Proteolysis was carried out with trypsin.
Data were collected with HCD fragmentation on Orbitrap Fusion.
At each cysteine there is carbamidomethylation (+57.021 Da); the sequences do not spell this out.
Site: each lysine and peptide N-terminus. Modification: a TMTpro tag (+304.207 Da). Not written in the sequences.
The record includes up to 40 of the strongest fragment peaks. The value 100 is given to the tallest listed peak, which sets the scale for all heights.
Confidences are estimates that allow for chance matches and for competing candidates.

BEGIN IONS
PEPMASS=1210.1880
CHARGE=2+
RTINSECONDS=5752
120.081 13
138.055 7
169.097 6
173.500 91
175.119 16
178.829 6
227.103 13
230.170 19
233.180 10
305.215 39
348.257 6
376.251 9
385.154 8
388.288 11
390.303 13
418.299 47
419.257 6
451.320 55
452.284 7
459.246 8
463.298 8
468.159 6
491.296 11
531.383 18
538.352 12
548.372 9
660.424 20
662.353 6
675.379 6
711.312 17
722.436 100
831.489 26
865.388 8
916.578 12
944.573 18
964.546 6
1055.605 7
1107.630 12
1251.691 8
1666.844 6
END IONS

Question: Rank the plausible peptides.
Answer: LLEGNLYGSLFSVPSSK [high]

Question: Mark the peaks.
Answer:
120.081 → immonium F
305.215 → tag ion
390.303 → a_1
418.299 → b_1
451.320 → y_1
531.383 → b_2
538.352 → y_2
660.424 → b_3
722.436 → y_4
831.489 → b_5
916.578 → a_6
944.573 → b_6
1055.605 → y_7
1107.630 → b_7
1251.691 → b_9

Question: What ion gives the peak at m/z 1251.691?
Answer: The ion b_9 gives the peak at m/z 1251.691; it corresponds to the first 9 residues (LLEGNLYGS), charge 1+.

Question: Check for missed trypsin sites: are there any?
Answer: None.